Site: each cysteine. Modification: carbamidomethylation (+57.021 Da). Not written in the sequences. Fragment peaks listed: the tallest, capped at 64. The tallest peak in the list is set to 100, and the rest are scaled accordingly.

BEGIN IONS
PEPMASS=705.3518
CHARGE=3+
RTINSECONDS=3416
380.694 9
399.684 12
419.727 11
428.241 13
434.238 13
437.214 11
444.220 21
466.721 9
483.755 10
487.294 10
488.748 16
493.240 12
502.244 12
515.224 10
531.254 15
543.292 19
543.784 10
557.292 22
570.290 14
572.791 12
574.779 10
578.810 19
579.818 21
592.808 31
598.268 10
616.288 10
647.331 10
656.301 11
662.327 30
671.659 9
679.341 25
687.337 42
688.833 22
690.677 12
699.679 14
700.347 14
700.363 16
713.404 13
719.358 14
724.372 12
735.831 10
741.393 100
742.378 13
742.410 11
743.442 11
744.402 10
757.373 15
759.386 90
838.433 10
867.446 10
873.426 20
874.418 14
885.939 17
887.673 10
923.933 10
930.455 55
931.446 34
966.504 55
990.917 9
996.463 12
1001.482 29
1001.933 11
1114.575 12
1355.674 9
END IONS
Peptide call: IKECPIPQFAGNPPMTWK
Est. probability: 99%
Formula: C97H148N24O25S2 | Share of listed intensity explained: 52% | Backbone bonds with an ion: 10 of 17 | Protein match: NADPH oxidase 2 (CYBB, P04839) | Residues: 254-271 | Organism: Homo sapiens
Ion assignments: 741.393 b6 | 759.386 y6 | 966.504 b8 | 930.455 y8 | 687.337 y12 2+ | 592.808 b10 2+ | 662.327 y5 | 1001.482 y9 | 557.292 b9 2+ | 444.220 int. PQFA | 873.426 y7 | 531.254 b4 | 699.679 precursor-NH3 3+ | 434.238 y3 | 724.372 b6-NH3 | 419.727 b7 2+ | 437.214 y7 2+ | 515.224 int. KECP | 483.755 b8 2+ | 574.779 y10 2+ | 1355.674 b12

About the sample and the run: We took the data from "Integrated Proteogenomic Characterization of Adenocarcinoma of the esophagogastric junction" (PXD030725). Organism of origin: Homo sapiens. The sample: material: esophagogastric junction tissue. Proteolysis was carried out with trypsin. The experiment used autoflex as its mass spectrometer.